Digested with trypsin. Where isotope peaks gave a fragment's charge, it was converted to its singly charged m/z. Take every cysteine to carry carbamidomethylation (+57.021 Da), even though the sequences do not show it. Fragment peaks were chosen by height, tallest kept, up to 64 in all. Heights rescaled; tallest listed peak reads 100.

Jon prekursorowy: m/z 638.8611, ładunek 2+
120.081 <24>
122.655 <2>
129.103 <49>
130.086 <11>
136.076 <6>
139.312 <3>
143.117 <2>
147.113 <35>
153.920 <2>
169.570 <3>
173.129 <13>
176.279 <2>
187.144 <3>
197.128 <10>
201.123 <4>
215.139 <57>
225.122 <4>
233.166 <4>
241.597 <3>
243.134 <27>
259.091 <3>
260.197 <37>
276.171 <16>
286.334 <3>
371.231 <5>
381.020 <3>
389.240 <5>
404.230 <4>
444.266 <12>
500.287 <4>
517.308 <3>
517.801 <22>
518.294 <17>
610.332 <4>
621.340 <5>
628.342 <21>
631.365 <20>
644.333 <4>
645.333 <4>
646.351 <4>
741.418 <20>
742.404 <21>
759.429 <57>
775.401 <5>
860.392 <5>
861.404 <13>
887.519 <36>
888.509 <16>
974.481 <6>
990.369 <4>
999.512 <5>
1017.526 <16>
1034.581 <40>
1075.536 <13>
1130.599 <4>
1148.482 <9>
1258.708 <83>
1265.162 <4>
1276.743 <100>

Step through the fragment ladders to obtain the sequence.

Precursor neutral mass is 1275.708 Da (m/z 638.8611, charge state 2+).

From a start of water plus a proton (19.018), the y ions read from the C-terminal end:
y1 147.113: +128.095 = K
y2 260.197: +113.084 = L/I
y3 389.240: +129.043 = E
y5 631.365: +242.125 = possibly E + L/I, or K + N (order not shown)
y7 887.519: +256.154 = possibly K + Q (order not shown)
y8 1034.581: +147.062 = F
MH+ exceeds the last y ion by 242.13, corresponding to possibly E + L/I, or K + N (order not shown)

b series, N-terminal end first, starting from the mass of a proton (1.007):
b2 243.134: +242.127 = possibly E + L/I, or K + N (order not shown)
b4 518.294: +275.160 = possibly F + K (order not shown)
b5 646.351: +128.057 = Q
b6 759.429: +113.078 = L/I
b8 1017.526: +258.097 = possibly E + E
b9 1130.599: +113.073 = L/I
Subtracting water and the last b ion from MH+: 128.11 = K

Across the two ladders, b 518.294 to the complement of y 887.519: 128.09 = K
Across the two ladders, b 759.429 to the complement of y 389.240: 129.05 = E

Putting the steps together: {242.127}FKQLEELK. This is not a full sequence. Read L as L or I.

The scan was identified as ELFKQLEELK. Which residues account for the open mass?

242.127: EL, 242.127 by calculation
Peptide mass: 1275.707 Da (calculated).

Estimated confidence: confident
Fragment ions: y_1 (147.113) | y_2 (260.197) | y_3 (389.240) | y_5 (631.365) | y_7 (887.519) | y_7++ (444.266) | y_8 (1034.581) | y_8++ (517.801) | b_2 (243.134) | b_4 (518.294) | b_5 (646.351) | b_6 (759.429) | b_8 (1017.526) | b_9 (1130.599) | y_1-H2O (129.103) | y_1-NH3 (130.086) | y_3-H2O (371.231) | b_2-H2O (225.122) | b_4-H2O (500.287) | b_5-H2O (628.342) | b_6-H2O (741.418) | b_6-NH3 (742.404) | b_8-H2O (999.512) | a_2 (215.139) | int. EE (259.091) | int. FK (276.171) | int. FKQ (404.230) | Imm-F (120.081)